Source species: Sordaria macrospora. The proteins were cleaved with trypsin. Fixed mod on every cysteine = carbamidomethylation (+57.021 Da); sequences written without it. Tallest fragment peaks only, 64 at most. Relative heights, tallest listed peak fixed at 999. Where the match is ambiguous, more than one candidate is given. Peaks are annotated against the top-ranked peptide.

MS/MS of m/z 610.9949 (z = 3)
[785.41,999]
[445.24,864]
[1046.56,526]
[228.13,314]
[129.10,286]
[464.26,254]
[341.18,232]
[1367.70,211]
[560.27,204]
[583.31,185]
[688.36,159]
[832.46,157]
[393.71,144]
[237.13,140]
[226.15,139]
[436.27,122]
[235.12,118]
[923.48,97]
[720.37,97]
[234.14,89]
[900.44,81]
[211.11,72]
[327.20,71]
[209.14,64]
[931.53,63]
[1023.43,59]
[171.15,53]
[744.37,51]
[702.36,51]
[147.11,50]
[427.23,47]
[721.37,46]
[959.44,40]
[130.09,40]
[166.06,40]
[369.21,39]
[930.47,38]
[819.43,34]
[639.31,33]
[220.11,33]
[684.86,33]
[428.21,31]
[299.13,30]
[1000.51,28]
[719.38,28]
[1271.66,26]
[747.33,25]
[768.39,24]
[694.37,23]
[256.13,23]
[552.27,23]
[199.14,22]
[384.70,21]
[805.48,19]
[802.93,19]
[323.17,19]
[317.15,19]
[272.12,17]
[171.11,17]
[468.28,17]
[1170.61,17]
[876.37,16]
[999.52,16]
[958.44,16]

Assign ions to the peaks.
147.11 = y1; 234.14 = y2; 445.24 = y4; 560.27 = y5; 688.36 = y6; 785.41 = y7; 900.44 = y8; 1367.70 = y13; 228.13 = b2; 327.20 = b3; 464.26 = b4; 719.38 = b7; 832.46 = b8; 931.53 = b9; 1046.56 = b10; 129.10 = y1-H2O; 130.09 = y1-NH3; 427.23 = y4-H2O; 428.21 = y4-NH3; 272.12 = y5-NH3++; 768.39 = y7-NH3; 384.70 = y7-NH3++; 744.37 = y14-NH3++; 211.11 = b2-NH3; 323.17 = b6-NH3++; 702.36 = b7-NH3; 684.86 = b13-H2O++; 436.27 = a4; 171.11 = internal GL; 209.14 = internal VH-CO; 226.15 = internal PK; 235.12 = internal HP; 237.13 = internal VH; 256.13 = internal PTG; 299.13 = internal PNS; 341.18 = internal DPK; 369.21 = internal PTGL; 468.28 = internal PTGLV; 583.31 = internal PTGLVD; 639.31 = internal PKDPNS

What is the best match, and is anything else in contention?
* VQVHPTGLVDPKDPNSK (0.99)

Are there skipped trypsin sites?
1 skipped, after K12.

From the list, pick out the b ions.
b2, b3, b4, b7, b8, b9 and b10.

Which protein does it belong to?
fumarate reductase (NADH) (SMACR_05782, A0A8S8ZKZ3), residues 245 to 261.